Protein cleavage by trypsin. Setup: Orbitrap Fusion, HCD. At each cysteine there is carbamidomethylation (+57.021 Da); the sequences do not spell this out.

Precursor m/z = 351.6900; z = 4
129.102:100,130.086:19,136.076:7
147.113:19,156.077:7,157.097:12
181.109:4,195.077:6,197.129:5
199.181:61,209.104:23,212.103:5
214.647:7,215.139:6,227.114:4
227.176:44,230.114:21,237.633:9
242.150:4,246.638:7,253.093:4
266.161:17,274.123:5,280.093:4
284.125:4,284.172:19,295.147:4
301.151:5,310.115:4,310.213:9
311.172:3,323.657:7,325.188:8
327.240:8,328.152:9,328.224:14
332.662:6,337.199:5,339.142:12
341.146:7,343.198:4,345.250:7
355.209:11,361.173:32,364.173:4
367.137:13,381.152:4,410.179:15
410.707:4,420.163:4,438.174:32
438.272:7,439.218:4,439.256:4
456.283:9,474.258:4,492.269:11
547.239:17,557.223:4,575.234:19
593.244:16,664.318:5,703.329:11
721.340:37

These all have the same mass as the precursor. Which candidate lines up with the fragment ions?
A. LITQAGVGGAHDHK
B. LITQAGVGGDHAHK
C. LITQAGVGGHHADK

Option B, LITQAGVGGDHAHK. The number of matched b and y ions is 11 for A, 14 for B and 10 for C.

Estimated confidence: 99%
Fragment ions: y1+ 147.113, y2+ 284.172, y3+ 355.209, y4+ 492.269, y4++ 246.638, y6+ 664.318, y6++ 332.662, y7+ 721.340, y7++ 361.173, y8++ 410.707, y9++ 439.218, b2+ 227.176, b3+ 328.224, b4+ 456.283, y1-H2O+ 129.102, y1-NH3+ 130.086, y2-H2O+ 266.161, y3-H2O+ 337.199, y4-H2O+ 474.258, y5-H2O++ 295.147, y6-H2O++ 323.657, y7-H2O+ 703.329, b3-H2O+ 310.213, b4-H2O+ 438.272, b4-NH3+ 439.256, a2+ 199.181, internal-GV 157.097, internal-HA-CO 181.109, internal-IT-H2O 197.129, internal-HA 209.104, internal-TQ-H2O 212.103, internal-IT 215.139, internal-TQ 230.114, internal-DH 253.093, internal-TQA 301.151, internal-GDH 310.115, internal-ITQ-H2O 325.188, internal-ITQ 343.198, internal-GGDH 367.137, internal-GDHA 381.152